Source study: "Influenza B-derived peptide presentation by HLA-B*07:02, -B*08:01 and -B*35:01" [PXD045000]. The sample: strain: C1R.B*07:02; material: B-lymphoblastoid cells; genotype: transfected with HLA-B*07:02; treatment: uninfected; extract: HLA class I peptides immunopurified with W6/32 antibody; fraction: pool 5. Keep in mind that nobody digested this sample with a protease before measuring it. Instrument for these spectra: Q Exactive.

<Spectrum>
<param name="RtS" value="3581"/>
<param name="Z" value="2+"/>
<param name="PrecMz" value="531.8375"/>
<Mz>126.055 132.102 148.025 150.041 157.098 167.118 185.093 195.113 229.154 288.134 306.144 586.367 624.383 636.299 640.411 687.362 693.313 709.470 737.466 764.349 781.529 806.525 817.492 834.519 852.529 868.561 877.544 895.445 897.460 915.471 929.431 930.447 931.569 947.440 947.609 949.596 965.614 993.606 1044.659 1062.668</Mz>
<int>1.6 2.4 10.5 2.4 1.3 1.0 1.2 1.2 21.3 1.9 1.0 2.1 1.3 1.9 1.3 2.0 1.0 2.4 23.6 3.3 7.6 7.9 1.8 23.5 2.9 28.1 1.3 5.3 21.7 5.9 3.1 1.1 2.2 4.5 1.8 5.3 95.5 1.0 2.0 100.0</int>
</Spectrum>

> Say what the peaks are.
- y1, 132.102
- internal-PS-CO, 157.098
- a2, 167.118
- internal-PS, 185.093
- b2, 195.113
- y2, 229.154
- internal-PSGLRL, 624.383
- y7, 781.529
- a8, 806.525
- b8-NH3, 817.492
- b8, 834.519
- y8, 868.561
- b9, 931.569
- y9-H2O, 947.609
- y9, 965.614
- precursor, 1062.668

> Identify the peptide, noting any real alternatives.
#1 PPSGLRLLPL	secure

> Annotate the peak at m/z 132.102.
m/z 132.102 is identified as y1, representing the last residue (L), charge 1+.